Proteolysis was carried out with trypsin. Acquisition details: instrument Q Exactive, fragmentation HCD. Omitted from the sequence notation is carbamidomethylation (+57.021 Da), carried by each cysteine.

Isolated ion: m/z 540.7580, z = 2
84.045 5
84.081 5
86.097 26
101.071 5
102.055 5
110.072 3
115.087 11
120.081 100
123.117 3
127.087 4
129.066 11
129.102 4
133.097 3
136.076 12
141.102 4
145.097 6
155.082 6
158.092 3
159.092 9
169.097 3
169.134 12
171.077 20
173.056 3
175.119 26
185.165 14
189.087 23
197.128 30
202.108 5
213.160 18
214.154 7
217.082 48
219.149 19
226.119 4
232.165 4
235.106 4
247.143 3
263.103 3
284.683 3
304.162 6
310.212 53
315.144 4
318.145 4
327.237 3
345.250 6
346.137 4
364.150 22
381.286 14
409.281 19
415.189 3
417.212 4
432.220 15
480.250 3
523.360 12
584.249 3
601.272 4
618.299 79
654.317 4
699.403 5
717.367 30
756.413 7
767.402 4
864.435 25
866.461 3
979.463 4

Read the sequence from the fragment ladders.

For the precursor at m/z 540.7580 in charge state 2+, the neutral mass is 1079.501 Da.

The y series is read from the C-terminus and starts from water plus a proton (19.018):
y1 175.119: +156.101 = R
y2 304.162: +129.043 = E
y3 432.220: +128.058 = Q
y4 618.299: +186.079 = W
y5 717.367: +99.068 = V
y6 864.435: +147.068 = F
y7 979.463: +115.028 = D
From the final y ion to the full peptide (MH+): 101.05 = T

b series, N-terminal residue first, counted from a proton (1.007):
b2 217.082: +216.075 = a gap that fits D + T, or E + S (order open)
b3 364.150: +147.068 = F

The match is the peptide TDFVWQER. Its calculated mass is 1079.504 Da.

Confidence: almost certain
Peak annotations: {"y(1)": 175.119, "y(2)": 304.162, "y(3)": 432.220, "y(4)": 618.299, "y(5)": 717.367, "y(6)": 864.435, "y(7)": 979.463, "b(2)": 217.082, "b(3)": 364.150, "y(1)-NH3": 158.092, "y(3)-NH3": 415.189, "y(4)-NH3": 601.272, "b(3)-H2O": 346.137, "a(2)": 189.087, "int FV-CO": 219.149, "int DF-CO": 235.106, "int FV": 247.143, "int DF": 263.103, "int WQ": 315.144, "Imm-E-H2O": 84.045, "Imm-Q": 101.071, "Imm-E": 102.055, "Imm-F": 120.081, "Imm-W": 159.092}